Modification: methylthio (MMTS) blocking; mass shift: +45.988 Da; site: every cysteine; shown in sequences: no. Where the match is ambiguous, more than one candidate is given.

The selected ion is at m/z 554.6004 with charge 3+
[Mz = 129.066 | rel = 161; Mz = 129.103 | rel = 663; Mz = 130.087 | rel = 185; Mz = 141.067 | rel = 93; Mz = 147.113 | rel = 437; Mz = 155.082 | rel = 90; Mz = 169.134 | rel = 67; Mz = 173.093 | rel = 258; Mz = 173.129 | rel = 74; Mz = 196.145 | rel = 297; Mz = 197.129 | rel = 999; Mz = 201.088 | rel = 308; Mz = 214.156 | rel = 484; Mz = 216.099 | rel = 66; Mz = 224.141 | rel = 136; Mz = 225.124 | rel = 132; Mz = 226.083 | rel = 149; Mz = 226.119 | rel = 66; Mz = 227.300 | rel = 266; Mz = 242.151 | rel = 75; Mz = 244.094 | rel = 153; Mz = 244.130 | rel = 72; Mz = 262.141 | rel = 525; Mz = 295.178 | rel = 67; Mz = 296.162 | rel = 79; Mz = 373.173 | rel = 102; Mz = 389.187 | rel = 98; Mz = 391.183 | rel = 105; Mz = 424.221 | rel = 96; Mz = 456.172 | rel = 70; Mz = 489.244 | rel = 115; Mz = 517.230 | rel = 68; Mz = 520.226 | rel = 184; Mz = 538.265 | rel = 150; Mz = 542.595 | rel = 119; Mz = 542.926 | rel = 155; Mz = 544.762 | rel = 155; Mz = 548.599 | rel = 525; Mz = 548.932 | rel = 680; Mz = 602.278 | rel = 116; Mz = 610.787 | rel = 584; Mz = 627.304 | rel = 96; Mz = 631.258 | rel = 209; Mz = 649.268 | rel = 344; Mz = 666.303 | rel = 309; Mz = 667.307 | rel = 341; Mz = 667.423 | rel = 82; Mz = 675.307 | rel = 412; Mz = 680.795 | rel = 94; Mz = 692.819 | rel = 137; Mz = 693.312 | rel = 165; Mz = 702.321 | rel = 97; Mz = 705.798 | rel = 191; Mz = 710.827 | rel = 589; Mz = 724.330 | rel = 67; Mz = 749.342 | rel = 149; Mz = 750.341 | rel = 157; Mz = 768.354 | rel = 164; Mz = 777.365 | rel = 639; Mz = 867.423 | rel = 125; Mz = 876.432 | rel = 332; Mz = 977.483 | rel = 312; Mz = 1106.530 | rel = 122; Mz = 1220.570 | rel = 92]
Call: QLAENETVKEEEDK - very high, 99%
Modifications: none
Molecular formula: C68H112N18O30
Theoretical neutral mass: 1660.7792 Da
Explained intensity: 76%
Bonds covered: 12 of 13
Species: Arabidopsis thaliana
Precursor neutral mass: 1660.779 Da
Order not shown by the fragments: Q1-L2
Peak identities: 147.11 (y1+) | 262.14 (y2+) | 391.18 (y3+) | 520.23 (y4+) | 649.27 (y5+) | 777.37 (y6+) | 389.19 (y6++) | 876.43 (y7+) | 977.48 (y8+) | 489.24 (y8++) | 1106.53 (y9+) | 1220.57 (y10+) | 610.79 (y10++) | 675.31 (y11++) | 710.83 (y12++) | 242.15 (b2+) | 129.10 (y1-H2O+) | 130.09 (y1-NH3+) | 244.13 (y2-H2O+) | 373.17 (y3-H2O+) | 631.26 (y5-H2O+) | 544.76 (y9-H2O++) | 602.28 (y10-NH3++) | 666.30 (y11-H2O++) | 702.32 (y12-NH3++) | 224.14 (b2-H2O+) | 225.12 (b2-NH3+) | 295.18 (b3-H2O+) | 296.16 (b3-NH3+) | 424.22 (b4-H2O+) | 538.27 (b5-H2O+) | 667.31 (b6-H2O+) | 768.35 (b7-H2O+) | 867.42 (b8-H2O+) | 627.30 (b11-H2O++) | 749.34 (b13-H2O++) | 214.16 (a2+) | 548.60 (prec-H2O+++) | 173.09 (AE-CO internal) | 201.09 (AE internal) | 216.10 (EN-CO internal) | 226.08 (EN-H2O internal) | 244.09 (EN internal) | 548.93 (prec-H2O+++ 13C)

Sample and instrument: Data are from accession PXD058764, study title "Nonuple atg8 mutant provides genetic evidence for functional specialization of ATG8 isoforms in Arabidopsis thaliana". Source species: Arabidopsis thaliana. The proteins had been digested by trypsin. Recorded with HCD fragmentation (instrument: Orbitrap Exploris 480).